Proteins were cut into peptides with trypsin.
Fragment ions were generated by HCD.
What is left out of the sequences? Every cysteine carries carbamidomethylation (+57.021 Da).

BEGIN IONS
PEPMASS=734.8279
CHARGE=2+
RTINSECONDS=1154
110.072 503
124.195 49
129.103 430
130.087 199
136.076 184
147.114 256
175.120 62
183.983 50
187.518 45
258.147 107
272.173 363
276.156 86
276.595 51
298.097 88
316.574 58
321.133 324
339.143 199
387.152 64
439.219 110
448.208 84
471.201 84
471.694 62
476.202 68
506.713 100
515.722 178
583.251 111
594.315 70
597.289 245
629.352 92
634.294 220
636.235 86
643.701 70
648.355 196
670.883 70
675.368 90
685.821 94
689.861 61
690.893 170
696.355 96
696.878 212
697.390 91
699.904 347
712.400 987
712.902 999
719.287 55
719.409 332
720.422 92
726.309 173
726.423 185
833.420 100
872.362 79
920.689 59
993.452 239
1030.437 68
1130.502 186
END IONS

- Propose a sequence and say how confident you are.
  SNHHCHVSAYEK
Probability: 0.99

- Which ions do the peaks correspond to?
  [(110.072, "imm(H)"), (129.103, "y1-H2O"), (130.087, "y1-NH3"), (136.076, "imm(Y)"), (147.114, "y1"), (258.147, "y2-H2O"), (276.156, "y2"), (298.097, "internal HC"), (321.133, "b3-H2O"), (339.143, "b3"), (387.152, "b6 2+"), (439.219, "y3"), (448.208, "a4"), (471.201, "b8-H2O 2+"), (471.694, "b8-NH3 2+"), (476.202, "b4"), (506.713, "b9-H2O 2+"), (515.722, "b9 2+"), (597.289, "y5"), (634.294, "y10 2+"), (636.235, "b5"), (696.355, "y6"), (726.309, "precursor-NH3 2+"), (833.420, "y7"), (872.362, "b7"), (993.452, "y8"), (1030.437, "b9"), (1130.502, "y9")]